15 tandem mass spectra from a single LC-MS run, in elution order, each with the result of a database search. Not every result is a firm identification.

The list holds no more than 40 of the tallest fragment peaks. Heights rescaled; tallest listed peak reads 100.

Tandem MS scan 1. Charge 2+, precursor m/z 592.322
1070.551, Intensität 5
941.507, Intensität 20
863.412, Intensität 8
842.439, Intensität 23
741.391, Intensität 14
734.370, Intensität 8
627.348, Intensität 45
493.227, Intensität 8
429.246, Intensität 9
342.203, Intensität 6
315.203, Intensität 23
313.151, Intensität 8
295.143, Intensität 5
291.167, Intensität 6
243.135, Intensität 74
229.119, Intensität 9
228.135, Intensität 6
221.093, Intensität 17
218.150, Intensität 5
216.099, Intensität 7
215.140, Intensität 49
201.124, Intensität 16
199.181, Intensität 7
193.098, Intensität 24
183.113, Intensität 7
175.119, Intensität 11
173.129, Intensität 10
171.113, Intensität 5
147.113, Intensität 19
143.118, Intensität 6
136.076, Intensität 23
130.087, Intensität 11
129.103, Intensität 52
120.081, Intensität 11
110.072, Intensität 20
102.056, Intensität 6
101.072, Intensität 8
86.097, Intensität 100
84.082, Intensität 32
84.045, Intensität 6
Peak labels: none
ID: unassigned
Observed mass: 1182.629 Da

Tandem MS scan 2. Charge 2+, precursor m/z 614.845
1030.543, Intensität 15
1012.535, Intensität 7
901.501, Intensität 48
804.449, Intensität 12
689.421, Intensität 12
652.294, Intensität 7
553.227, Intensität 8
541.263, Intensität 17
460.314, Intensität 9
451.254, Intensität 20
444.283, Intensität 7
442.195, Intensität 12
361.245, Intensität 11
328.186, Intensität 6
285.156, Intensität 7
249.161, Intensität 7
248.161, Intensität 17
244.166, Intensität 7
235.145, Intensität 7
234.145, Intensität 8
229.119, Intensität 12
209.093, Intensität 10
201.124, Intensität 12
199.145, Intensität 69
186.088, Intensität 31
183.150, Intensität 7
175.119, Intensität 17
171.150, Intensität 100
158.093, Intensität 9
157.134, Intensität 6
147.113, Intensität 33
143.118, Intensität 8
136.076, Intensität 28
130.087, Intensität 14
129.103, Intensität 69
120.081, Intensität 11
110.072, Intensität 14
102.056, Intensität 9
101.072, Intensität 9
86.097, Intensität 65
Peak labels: none
ID: unidentified
Observed mass: 1227.675 Da

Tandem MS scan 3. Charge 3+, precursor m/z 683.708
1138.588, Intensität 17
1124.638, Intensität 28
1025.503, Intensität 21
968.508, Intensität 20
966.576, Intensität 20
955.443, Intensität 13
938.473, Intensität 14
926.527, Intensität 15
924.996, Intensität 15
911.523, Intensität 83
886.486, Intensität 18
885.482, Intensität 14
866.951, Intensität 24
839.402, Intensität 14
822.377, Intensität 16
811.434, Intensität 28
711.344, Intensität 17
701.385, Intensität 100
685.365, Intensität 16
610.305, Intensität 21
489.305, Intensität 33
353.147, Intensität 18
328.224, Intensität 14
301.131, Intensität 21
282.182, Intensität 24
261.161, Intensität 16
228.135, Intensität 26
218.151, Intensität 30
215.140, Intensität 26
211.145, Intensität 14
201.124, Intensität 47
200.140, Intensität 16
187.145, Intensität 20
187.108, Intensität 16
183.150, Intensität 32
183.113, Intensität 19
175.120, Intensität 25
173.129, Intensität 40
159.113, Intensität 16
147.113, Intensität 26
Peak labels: none
ID: unassigned
Observed mass: 2048.102 Da

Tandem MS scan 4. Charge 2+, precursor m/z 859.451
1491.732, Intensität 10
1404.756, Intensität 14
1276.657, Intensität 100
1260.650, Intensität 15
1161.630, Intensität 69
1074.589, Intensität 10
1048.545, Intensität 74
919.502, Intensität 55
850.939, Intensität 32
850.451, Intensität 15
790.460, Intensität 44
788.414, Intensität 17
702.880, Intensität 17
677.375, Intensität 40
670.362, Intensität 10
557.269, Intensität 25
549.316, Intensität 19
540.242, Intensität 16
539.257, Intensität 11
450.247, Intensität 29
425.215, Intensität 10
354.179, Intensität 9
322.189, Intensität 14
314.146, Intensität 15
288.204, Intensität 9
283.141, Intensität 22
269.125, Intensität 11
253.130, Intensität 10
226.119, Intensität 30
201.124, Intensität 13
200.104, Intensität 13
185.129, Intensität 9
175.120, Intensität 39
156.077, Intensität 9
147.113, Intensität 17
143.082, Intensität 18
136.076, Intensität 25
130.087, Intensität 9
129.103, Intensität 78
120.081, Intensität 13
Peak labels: 175.12 = y1 +R | 322.19 = y2 +F | 450.25 = y3 +Q | 549.32 = y4 +V | 677.38 = y5 +Q | 790.46 = y6 +I | 919.50 = y7 +E | 1048.55 = y8 +E | 1161.63 = y9 +L | 1276.66 = y10 +D | 1404.76 = y11 +K | 702.88 = y11^2 | 788.41 = y13^2 +GN | 143.08 = b2 +AA | 200.10 = b3 +G | 314.15 = b4 +N | 557.27 = b6 +KD | 425.22 = b5-NH3 | 539.26 = b6-H2O | 540.24 = b6-NH3 | 850.45 = prec-H2O^2 | 850.94 = prec-NH3^2 | 120.08 = immonium F
ID: AAGNKDLEEIQVQFR
Confidence: 0.75
Observed mass: 1716.887 Da

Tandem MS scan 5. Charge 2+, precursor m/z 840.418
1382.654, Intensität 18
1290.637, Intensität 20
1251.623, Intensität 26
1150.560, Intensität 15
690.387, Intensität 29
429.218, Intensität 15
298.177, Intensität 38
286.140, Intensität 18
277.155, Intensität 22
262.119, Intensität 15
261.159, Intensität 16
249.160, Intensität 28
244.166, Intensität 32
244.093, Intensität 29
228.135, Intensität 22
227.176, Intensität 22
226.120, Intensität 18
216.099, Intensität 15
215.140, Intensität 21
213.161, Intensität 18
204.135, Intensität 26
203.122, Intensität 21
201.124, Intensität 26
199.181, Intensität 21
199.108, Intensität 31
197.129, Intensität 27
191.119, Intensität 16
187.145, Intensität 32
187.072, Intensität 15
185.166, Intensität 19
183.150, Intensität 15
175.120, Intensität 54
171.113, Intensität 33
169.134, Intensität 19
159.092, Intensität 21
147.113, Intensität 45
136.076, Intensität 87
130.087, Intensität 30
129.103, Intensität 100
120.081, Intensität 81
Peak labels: none
ID: not identified
Observed mass: 1678.821 Da

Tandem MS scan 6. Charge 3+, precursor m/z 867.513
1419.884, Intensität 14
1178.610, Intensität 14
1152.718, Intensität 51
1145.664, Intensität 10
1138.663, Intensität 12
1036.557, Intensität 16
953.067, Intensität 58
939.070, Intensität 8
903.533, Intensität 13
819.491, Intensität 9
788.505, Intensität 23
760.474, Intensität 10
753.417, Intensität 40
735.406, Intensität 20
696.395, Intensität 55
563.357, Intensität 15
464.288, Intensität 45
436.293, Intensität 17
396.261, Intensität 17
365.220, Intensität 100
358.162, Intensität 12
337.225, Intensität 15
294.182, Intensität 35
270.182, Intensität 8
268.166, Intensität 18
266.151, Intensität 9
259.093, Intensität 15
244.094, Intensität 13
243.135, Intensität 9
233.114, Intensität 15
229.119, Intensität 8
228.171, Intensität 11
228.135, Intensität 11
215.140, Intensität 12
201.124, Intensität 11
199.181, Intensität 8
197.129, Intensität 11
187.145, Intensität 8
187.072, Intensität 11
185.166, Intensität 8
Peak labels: 953.07 = b19^2 | 436.29 = b5-H2O | 185.17 = a2
ID: VLALGAPYVKAVGMARPPLLAAHVGK with an M+1 precursor
Confidence: 0.40
Observed mass: 2599.517 Da (M+1 peak)

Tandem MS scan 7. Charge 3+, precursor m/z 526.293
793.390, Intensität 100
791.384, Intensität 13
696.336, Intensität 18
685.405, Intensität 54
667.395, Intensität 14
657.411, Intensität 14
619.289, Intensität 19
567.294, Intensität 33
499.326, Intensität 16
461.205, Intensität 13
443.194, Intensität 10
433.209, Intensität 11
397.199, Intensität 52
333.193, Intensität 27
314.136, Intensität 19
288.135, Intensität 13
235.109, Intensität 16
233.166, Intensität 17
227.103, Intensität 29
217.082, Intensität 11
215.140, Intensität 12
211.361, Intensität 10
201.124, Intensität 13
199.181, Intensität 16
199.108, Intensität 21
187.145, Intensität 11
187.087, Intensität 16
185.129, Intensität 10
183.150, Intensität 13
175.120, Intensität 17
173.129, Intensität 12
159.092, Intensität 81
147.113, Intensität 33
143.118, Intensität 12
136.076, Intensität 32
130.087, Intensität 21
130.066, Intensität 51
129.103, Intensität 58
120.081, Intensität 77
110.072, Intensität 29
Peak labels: 147.11 = y1 +K | 333.19 = y2 +W | 567.29 = y4 +SF | 696.34 = y5 +E | 793.39 = y6 +P | 397.20 = y6^2 | 499.33 = b5 | 685.41 = b6 +W | 129.10 = y1-H2O | 130.09 = y1-NH3 | 667.40 = b6-H2O | 657.41 = a6 | 173.13 = internal IS-CO | 199.11 = internal PE-CO | 201.12 = internal IS | 217.08 = internal ES | 227.10 = internal PE | 235.11 = internal SF | 314.14 = internal PES | 461.21 = internal PESF | 120.08 = immonium F | 159.09 = immonium W
ID: K[+14.0157]VGISWVPESFWK
Confidence: 0.85
PTMs: methylation on K1
Formula: C78H113N17O18
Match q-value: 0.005
Observed mass: 1575.857 Da

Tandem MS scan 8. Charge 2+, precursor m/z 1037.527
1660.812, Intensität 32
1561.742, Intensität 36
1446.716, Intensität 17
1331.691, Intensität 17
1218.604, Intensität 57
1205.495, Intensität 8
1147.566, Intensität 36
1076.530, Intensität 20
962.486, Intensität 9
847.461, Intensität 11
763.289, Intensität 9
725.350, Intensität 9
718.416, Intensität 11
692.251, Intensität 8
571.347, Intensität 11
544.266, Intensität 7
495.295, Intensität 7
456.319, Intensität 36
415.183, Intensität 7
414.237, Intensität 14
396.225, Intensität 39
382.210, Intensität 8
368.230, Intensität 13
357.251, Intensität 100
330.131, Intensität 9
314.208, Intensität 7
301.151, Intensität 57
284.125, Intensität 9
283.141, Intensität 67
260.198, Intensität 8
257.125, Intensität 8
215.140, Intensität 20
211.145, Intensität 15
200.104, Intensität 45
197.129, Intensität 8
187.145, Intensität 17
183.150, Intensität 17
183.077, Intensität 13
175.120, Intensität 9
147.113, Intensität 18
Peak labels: none
ID: unassigned
Observed mass: 2073.039 Da

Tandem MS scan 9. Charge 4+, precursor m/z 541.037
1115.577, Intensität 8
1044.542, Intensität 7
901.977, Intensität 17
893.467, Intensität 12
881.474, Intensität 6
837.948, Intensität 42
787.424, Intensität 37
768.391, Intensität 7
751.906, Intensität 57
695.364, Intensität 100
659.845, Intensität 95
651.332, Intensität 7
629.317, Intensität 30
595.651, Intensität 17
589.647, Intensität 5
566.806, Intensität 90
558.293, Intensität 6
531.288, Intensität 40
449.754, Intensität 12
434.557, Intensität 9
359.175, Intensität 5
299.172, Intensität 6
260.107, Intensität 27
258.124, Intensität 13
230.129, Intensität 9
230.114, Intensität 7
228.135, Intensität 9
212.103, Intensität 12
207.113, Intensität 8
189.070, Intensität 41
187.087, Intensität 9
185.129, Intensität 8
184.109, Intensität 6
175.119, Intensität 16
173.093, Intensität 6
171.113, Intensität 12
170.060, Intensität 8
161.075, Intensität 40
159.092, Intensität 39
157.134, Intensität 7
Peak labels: none
ID: no confident match
Observed mass: 2160.119 Da

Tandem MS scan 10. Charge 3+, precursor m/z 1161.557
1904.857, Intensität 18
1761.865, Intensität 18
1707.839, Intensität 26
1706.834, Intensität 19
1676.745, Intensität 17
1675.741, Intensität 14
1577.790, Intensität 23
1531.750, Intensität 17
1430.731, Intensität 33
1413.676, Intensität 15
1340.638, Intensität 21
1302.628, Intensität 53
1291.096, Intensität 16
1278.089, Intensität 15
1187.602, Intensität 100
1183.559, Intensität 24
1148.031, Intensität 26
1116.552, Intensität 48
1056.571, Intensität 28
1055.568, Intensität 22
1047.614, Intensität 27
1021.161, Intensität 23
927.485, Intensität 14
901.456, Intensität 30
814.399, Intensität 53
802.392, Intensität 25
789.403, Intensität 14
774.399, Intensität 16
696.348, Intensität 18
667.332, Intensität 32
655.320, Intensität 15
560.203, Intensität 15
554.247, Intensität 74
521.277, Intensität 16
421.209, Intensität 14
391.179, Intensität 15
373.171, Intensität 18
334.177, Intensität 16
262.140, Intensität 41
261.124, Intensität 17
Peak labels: 262.14 = y2 +DK | 391.18 = y3 +E | 554.25 = y4 +Y | 667.33 = y5 +I | 334.18 = b3 +GYL | 421.21 = b4 +S | 655.32 = b6 +PH | 802.39 = b7 +F | 901.46 = b8 +V | 1116.55 = b10 +TN | 373.17 = y3-H2O | 774.40 = a7 | 696.35 = internal PHFVTN
ID: GYLSPHFVTNQDSM[+15.9949]EVEFKDPYVLIYEDK with an M+3 precursor
Confidence: 0.80
Other possibilities: GYLSPHFVTNQ[+0.9840]DSM[+15.9949]EVEFKDPYVLIYEDK with an M+2 precursor - 0.05; GYLSPHFVTN[+0.9840]QDSM[+15.9949]EVEFKDPYVLIYEDK with an M+2 precursor - 0.05
The extra dalton could be deamidation or an isotope peak.
Observed mass: 3481.649 Da (M+3 peak)

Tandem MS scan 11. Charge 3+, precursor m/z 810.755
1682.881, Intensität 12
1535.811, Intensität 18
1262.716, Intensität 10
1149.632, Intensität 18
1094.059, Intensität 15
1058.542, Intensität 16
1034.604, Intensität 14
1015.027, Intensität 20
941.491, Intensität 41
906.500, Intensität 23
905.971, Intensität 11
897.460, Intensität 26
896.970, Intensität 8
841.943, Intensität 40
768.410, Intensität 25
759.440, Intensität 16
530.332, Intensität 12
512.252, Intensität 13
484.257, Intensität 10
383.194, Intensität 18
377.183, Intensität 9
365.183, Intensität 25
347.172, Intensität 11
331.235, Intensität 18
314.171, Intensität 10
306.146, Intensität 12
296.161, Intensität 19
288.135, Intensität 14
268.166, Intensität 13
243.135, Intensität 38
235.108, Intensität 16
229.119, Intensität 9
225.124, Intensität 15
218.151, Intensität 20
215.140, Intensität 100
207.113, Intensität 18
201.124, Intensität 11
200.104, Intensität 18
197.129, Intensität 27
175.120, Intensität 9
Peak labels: 218.15 = y2 +AK | 331.24 = y3 +L | 530.33 = y5 +AQ | 759.44 = y7 +TQ | 906.50 = y8 +F | 1034.60 = y9 +K | 1149.63 = y10 +D | 1262.72 = y11 +L | 1535.81 = y14 +GSE | 768.41 = y14^2 | 1682.88 = y15 +F | 841.94 = y15^2 | 905.97 = y16^2 +Q | 941.49 = y17^2 +A | 1015.03 = y18^2 +F | 1058.54 = y19^2 +S | 1094.06 = y20^2 +A | 243.14 = b2 +EL | 314.17 = b3 +A | 201.12 = y2-NH3 | 896.97 = y16-H2O^2 | 897.46 = y16-NH3^2 | 225.12 = b2-H2O | 296.16 = b3-H2O | 383.19 = b4-H2O | 215.14 = a2 | 200.10 = internal AQ | 207.11 = internal SF-CO | 229.12 = internal LD | 235.11 = internal SF | 288.14 = internal ASF-H2O | 306.15 = internal ASF | 347.17 = internal FAQ | 377.18 = internal FTQ
ID: ELASFAQFGSELDKFTQAQLAK with an M+1 precursor
Confidence: 0.99
PTMs: none
Formula: C110H169N27O35
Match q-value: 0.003
Observed mass: 2429.243 Da (M+1 peak)

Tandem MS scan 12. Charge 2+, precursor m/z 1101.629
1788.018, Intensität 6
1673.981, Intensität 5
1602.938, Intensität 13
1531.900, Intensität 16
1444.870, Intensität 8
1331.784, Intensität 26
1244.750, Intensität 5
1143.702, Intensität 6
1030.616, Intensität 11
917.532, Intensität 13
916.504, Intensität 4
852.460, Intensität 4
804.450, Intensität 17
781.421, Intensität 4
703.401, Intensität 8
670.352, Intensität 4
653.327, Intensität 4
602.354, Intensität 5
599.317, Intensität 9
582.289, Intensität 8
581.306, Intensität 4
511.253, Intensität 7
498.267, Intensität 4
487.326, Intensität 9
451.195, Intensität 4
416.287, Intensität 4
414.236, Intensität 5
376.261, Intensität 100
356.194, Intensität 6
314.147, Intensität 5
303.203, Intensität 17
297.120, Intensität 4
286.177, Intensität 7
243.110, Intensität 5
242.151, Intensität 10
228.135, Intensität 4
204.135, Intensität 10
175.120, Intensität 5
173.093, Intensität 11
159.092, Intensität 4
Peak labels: 204.14 = y2 +GK | 303.20 = y3 +V | 416.29 = y4 +I | 487.33 = y5 +A | 602.35 = y6 +D | 703.40 = y7 +T | 804.45 = y8 +T | 917.53 = y9 +L | 1030.62 = y10 +L | 1143.70 = y11 +L | 1244.75 = y12 +T | 1331.78 = y13 +S | 1444.87 = y14 +I | 1531.90 = y15 +S | 1602.94 = y16 +A | 1673.98 = y17 +A | 1788.02 = y18 +N | 173.09 = b2 +TA | 286.18 = b3 +L | 414.24 = b4 +Q | 599.32 = b6 +NA | 670.35 = b7 +A | 511.25 = b5-NH3 | 581.31 = b6-H2O | 582.29 = b6-NH3 | 653.33 = b7-NH3 | 852.46 = b9-H2O | 242.15 = internal LQ | 243.11 = internal QN | 314.15 = internal QNA | 356.19 = internal LQN
ID: TALQNAASISTLLLTTDAIVGK with an M+1 precursor
Confidence: 0.99
PTMs: none
Formula: C96H169N25O33
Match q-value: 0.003
Observed mass: 2201.243 Da (M+1 peak)

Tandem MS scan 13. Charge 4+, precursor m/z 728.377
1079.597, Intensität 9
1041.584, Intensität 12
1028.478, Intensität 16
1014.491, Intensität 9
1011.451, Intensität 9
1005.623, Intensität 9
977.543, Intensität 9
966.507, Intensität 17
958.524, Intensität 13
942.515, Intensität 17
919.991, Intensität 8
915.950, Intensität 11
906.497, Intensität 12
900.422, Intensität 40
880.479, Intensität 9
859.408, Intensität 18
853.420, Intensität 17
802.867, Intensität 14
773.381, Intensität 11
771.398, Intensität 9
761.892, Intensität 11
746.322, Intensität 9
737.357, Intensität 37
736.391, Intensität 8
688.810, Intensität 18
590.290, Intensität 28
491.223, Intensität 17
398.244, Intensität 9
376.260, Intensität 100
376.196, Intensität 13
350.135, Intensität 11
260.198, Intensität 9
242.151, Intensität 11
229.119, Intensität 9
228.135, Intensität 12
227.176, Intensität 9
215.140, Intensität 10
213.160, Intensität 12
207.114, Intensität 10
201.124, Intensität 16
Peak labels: 688.81 = y11^2 | 746.32 = y12^2 +D | 802.87 = y13^2 +I | 859.41 = y14^2 +L | 915.95 = y15^2 +L | 853.42 = b7 | 966.51 = b8 +I | 1079.60 = b9 +I
ID: NHPEVYLIILLIDERPEEVTDMDR with an M+1 precursor
Confidence: 0.90
PTMs: none
Formula: C128H205N33O42S
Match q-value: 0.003
Observed mass: 2909.479 Da (M+1 peak)

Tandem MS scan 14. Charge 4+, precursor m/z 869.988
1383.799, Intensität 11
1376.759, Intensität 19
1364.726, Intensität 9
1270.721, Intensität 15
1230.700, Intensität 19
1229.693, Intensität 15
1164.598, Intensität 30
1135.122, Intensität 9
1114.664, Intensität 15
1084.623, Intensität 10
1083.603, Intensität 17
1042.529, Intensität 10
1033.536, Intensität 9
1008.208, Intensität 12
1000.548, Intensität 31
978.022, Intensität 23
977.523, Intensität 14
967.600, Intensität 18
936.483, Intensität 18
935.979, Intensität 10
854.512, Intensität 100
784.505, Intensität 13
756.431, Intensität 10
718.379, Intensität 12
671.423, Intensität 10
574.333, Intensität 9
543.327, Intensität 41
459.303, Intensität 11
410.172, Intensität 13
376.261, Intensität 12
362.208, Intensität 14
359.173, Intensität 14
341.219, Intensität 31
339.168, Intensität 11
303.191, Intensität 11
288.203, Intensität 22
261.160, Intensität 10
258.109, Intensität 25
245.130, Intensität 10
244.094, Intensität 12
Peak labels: 543.33 = y5 | 671.42 = y6 +K | 784.51 = y7 +L | 1270.72 = y12 | 1383.80 = y13 +I | 756.43 = y15^2 +GA | 977.52 = y21^2 | 1083.60 = y23^2 +LV | 341.22 = b3 +NII | 258.11 = internal GAE | 978.02 = y21^2+i
ID: NIILFIDELHTLVGAGGAEGAIDASNVLKPALSR with an M+2 precursor
Confidence: 0.90
PTMs: none
Formula: C155H256N42O48
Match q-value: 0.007
Observed mass: 3475.923 Da (M+2 peak)

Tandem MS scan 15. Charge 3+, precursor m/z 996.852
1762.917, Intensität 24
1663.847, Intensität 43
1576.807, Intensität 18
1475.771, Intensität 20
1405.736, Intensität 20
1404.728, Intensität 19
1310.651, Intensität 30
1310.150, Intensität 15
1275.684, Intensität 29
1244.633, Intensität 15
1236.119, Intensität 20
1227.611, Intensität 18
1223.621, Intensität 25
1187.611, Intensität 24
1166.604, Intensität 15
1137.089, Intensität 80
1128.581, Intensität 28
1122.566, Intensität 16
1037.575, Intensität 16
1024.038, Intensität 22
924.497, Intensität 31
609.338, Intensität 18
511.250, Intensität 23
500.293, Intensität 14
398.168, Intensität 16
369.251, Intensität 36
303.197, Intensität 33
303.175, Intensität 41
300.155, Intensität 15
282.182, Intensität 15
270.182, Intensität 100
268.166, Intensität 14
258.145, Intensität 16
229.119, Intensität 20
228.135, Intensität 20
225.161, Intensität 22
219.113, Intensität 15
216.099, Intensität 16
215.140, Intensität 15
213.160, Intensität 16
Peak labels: 609.34 = y5 | 924.50 = y8 +AMI | 1762.92 = y16 | 1024.04 = y19^2 +GNI | 1137.09 = y21^2 +PE | 1187.61 = y22^2 +T | 1244.63 = y23^2 +N | 1310.15 = y24^2 +M | 270.18 = b3 +GIV | 369.25 = b4 +V | 500.29 = b5 +M | 1128.58 = y21-NH3^2 | 1236.12 = y23-NH3^2 | 213.16 = internal IV | 216.10 = internal NT | 228.14 = internal NI | 398.17 = internal PEGN | 511.25 = internal PEGNI | 1310.65 = y24^2+i
ID: GIVVMNTPEGNIISTAEHTVAMIFSLSR with an M+1 precursor
Confidence: 0.90
PTMs: none
Formula: C130H215N35O41S2
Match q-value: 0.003
Observed mass: 2987.534 Da (M+1 peak)

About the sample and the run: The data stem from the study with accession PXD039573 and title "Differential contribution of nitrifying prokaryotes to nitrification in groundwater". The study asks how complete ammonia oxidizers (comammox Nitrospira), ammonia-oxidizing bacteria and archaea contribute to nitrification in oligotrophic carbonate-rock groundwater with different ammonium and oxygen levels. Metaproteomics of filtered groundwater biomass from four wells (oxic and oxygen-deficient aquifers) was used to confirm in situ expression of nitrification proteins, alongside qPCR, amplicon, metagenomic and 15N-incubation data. Recorded for this sample: material: groundwater filter biomass (0.2 µm); setting: karstic carbonate rock aquifer groundwater; extract: phenol-chloroform protein extract, in-gel tryptic digest. The proteins had been digested by trypsin. Spectra were recorded on Q Exactive HF using HCD fragmentation.